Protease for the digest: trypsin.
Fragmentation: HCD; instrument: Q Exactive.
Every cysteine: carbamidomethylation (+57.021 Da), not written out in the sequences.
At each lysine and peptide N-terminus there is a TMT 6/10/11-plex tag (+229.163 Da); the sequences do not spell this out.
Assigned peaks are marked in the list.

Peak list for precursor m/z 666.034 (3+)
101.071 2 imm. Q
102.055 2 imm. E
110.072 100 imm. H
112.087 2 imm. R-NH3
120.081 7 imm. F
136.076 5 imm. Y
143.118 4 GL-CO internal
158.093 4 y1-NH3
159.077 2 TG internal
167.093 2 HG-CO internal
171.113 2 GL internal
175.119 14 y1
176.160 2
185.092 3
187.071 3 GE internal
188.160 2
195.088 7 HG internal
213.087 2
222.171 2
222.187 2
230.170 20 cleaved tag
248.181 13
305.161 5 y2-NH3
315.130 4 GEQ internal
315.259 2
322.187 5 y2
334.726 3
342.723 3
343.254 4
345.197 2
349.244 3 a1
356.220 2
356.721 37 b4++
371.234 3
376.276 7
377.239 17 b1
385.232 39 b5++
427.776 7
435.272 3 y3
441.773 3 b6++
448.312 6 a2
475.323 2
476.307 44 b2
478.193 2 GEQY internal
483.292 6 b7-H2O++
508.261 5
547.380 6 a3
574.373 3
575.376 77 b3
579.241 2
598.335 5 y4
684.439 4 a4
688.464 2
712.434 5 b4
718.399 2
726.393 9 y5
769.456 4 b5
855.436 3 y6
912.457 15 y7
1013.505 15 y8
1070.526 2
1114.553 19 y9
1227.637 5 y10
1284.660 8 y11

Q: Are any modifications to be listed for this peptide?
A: The answer is no.

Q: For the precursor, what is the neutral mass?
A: 1995.080 Da, which is the difference m/z − 1.00728 multiplied by 3.

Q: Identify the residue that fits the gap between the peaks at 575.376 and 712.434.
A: Gap of 137.058 observed, consistent with residue mass 137.059 for histidine (H).

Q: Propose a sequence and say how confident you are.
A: FVVHGLTTGEQYIFR
How sure: high, 99%

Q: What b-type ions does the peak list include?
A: b1, b2, b3, b4, b5 and b6.

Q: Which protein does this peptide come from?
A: Myomesin 2 (Myom2, Q14BI5), residues 669 to 683.